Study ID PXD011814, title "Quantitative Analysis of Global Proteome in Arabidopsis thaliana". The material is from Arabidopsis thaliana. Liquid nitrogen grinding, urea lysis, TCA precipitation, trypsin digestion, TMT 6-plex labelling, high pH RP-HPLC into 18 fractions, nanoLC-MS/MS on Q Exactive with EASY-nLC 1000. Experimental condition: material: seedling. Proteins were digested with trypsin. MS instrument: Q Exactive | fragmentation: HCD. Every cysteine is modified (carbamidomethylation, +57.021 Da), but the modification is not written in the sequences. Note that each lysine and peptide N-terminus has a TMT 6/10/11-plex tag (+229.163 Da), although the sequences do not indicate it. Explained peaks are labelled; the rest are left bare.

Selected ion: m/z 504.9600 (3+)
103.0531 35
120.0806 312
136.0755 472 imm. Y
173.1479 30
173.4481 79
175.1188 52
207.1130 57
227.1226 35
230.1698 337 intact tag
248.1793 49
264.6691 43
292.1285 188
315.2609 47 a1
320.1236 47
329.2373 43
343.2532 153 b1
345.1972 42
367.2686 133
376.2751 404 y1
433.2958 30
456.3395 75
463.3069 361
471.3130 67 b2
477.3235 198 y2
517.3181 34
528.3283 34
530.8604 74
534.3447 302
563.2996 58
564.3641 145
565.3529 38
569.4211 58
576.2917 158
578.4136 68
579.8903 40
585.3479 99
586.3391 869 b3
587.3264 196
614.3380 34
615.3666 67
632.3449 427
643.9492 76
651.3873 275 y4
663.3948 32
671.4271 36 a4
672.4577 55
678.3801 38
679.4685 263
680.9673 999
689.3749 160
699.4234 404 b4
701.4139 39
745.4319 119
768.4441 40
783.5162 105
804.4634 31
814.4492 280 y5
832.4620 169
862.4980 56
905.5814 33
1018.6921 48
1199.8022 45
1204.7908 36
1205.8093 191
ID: LQDLYSSTK
Confidence: 99%
Mods: only the fixed ones; Intensity explained: 37%; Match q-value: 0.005; Precursor neutral mass: 1511.858 Da; Residues whose order the peaks leave open: none